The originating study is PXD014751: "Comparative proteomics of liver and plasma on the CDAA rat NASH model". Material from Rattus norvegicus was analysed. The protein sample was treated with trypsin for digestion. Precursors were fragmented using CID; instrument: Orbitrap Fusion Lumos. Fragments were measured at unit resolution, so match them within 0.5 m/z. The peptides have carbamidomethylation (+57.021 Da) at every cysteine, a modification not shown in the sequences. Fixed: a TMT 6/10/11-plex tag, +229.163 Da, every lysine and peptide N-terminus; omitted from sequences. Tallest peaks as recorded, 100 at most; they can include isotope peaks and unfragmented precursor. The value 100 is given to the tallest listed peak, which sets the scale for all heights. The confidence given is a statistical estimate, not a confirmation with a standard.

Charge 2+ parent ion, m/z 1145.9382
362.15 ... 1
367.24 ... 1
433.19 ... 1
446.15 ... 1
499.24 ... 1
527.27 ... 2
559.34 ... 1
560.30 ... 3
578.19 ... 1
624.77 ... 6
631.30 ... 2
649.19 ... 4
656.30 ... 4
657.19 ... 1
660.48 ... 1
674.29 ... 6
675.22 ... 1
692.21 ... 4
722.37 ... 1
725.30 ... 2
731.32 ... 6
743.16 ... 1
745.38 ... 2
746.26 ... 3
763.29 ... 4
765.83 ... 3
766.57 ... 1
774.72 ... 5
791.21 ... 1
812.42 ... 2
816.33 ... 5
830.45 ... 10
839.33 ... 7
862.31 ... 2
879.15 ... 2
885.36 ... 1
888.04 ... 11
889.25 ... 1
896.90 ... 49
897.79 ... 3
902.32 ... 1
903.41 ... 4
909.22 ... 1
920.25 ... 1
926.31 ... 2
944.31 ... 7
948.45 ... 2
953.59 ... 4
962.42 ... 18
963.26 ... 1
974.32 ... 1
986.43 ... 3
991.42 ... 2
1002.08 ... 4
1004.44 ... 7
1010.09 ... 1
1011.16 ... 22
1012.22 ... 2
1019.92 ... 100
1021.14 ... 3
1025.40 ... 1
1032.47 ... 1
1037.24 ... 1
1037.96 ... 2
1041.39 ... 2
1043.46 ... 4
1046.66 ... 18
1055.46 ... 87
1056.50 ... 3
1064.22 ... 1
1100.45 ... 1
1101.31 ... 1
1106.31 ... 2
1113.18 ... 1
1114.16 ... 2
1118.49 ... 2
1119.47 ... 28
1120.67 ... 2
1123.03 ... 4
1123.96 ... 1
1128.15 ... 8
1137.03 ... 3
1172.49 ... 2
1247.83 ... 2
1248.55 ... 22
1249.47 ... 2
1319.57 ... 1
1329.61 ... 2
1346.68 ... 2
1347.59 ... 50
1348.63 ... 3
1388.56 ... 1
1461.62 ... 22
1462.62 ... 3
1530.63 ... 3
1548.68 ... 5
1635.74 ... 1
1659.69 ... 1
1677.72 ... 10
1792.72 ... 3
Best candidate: HCECSTDEVNSEDMDAY
ID confidence: 0.99
Formula: C87[13C]4H136N23[15N]O39S3; Monoisotopic mass: 2289.8663 Da; Precursor error: -2.0 ppm; Explained intensity: 81%; Cleavages seen: 14 of 16; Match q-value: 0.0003; Protein's organism: Rattus norvegicus; Cleavage: one end was not made by the enzyme; Stretches of unproven order: H1-E3
Explained peaks: b8++ at 624.77, b3 at 656.30, b3 13C at 657.19, b9++ at 674.29, b10++ at 731.32, y7-H2O at 812.42, b4 at 816.33, y7 at 830.45, b12++ at 839.33, b13-H2O++ at 888.04, b13++ at 896.90, b5 at 903.41, y8-H2O at 926.31, y8 at 944.31, b14++ at 962.42, b6-H2O at 986.43, b6 at 1004.44, b15-H2O++ at 1011.16, b15++ at 1019.92, y9 at 1043.46, b16-H2O++ at 1046.66, b16++ at 1055.46, b7 at 1119.47, p-H2O++ at 1137.03, y10 at 1172.49, b8 at 1248.55, b8 13C at 1249.47, b9-H2O at 1329.61, b9 at 1347.59, b9 13C at 1348.63, b10 at 1461.62, b10 13C at 1462.62, b11-H2O at 1530.63, b11 at 1548.68, b12 at 1677.72, b13 at 1792.72